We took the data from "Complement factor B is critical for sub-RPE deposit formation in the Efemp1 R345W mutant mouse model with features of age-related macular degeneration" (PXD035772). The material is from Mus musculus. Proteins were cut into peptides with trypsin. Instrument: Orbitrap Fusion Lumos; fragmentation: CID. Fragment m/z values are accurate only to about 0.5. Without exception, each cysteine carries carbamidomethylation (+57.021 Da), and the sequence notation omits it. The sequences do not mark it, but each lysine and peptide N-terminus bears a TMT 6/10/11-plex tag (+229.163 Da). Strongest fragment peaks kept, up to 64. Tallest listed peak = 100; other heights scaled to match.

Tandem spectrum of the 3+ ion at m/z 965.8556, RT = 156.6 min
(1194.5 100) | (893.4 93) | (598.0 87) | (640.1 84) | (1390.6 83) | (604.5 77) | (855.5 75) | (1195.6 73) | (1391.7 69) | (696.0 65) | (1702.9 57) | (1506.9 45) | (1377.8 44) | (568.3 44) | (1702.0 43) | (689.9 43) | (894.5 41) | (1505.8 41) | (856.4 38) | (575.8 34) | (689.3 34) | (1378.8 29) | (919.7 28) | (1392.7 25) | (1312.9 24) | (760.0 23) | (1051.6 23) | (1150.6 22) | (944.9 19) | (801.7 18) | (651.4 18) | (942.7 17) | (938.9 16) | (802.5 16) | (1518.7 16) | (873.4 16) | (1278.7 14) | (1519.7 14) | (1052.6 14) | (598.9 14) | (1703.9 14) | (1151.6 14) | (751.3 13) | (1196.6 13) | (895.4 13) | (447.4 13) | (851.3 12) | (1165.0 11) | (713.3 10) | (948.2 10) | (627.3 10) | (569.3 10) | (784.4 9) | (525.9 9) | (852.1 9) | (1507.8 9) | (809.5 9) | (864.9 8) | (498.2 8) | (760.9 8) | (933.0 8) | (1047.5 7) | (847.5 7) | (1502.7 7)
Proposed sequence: AVQGGAAAPVVGAVQPVPGM(+15.99)PPMPQAPR, 90%
Modified residues: oxidation on M20; Molecular formula: C125[13C]4H212N35[15N]O35S2; Bonds covered: 12 of 27; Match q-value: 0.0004; From protein: U1 small nuclear ribonucleoprotein A (Snrpa, Q62189); Location: 130-157; Observed mass: 2894.545 Da; Residues whose order the peaks leave open: A1-A6, P9-V10, G12-A13, P16-V17, P18-M20, P21-M23, P24-A26, P27-R28
Peak identities:
- 447.4: y_8 2+
- 568.3: y_5
- 569.3: y_5 isotope
- 575.8: b_11 2+
- 598.0: y_11 2+
- 689.3: b_14 2+
- 696.0: y_13 2+
- 713.3: b_6
- 760.0: y_14 2+
- 784.4: b_7
- 809.5: y_15 2+
- 851.3: b_17 2+
- 855.5: b_8
- 856.4: b_8 isotope
- 873.4: y_17 2+
- 893.4: y_8
- 894.5: y_8 isotope
- 919.7: b_19-H2O 2+
- 1047.5: y_21-H2O 2+
- 1051.6: b_10
- 1052.6: b_10 isotope
- 1150.6: b_11
- 1151.6: b_11 isotope
- 1165.0: b_23 2+
- 1194.5: y_11
- 1195.6: y_11 isotope
- 1278.7: b_13
- 1312.9: b_26 2+
- 1377.8: b_14
- 1378.8: b_14 isotope
- 1390.6: y_13
- 1391.7: y_13 isotope
- 1505.8: b_15
- 1506.9: b_15 isotope
- 1518.7: y_14
- 1519.7: y_14 isotope
- 1702.0: b_17
- 1702.9: b_17 isotope